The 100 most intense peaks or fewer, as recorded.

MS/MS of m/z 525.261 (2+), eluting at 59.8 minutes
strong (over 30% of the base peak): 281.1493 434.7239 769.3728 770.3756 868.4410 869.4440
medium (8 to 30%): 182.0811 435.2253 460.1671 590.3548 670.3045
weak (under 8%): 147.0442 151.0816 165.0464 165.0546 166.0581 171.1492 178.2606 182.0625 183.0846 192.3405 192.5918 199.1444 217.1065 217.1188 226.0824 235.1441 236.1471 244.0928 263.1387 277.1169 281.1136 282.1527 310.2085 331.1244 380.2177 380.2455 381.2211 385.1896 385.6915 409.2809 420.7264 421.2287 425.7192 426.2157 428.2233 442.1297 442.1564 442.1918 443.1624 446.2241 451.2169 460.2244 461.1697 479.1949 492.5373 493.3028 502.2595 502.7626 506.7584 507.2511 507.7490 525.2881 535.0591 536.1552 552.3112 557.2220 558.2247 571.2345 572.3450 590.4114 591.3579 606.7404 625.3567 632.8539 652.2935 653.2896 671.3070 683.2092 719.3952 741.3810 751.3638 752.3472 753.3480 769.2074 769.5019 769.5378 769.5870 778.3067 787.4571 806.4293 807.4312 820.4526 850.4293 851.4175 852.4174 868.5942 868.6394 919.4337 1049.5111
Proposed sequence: NESEPIVVY - high, 99%
Calculated monoisotopic mass: 1048.5077 Da
Backbone bonds with an ion: 7 of 8
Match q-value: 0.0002
Measured neutral mass: 1048.507 Da
Fragment matches: 171.1492 -> int(VV-CO), 182.0811 -> y1, 183.0846 -> y1 13C, 199.1444 -> int(VV), 226.0824 -> b2-H2O, 244.0928 -> b2, 263.1387 -> y2-H2O, 281.1493 -> y2, 282.1527 -> y2 13C, 331.1244 -> b3, 380.2177 -> y3, 381.2211 -> y3 13C, 409.2809 -> int(PIVV), 442.1564 -> b4-H2O, 443.1624 -> b4-H2O 13C, 460.1671 -> b4, 461.1697 -> b4 13C, 493.3028 -> y4, 557.2220 -> b5, 558.2247 -> b5 13C, 590.3548 -> y5, 591.3579 -> y5 13C, 652.2935 -> b6-H2O, 670.3045 -> b6, 671.3070 -> b6 13C, 719.3952 -> y6, 741.3810 -> a7, 751.3638 -> b7-H2O, 752.3472 -> b7-NH3, 753.3480 -> b7-NH3 13C, 769.3728 -> b7, 806.4293 -> y7, 807.4312 -> y7 13C, 850.4293 -> b8-H2O, 851.4175 -> b8-NH3, 852.4174 -> b8-NH3 13C, 868.4410 -> b8, 869.4440 -> b8 13C, 1049.5111 -> prec

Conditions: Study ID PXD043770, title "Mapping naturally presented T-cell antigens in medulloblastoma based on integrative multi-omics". The sample was obtained from Homo sapiens. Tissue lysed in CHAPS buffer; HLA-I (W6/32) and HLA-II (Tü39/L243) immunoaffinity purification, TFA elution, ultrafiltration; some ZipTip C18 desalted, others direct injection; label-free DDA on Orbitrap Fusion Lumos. Sample details: material: brain tumor tissue; clinical group: medulloblastoma; extract: HLA class I immunoprecipitation (W6/32). Proteolytic digestion was not part of the sample preparation. Which instrument and fragmentation? Orbitrap Fusion Lumos and CID.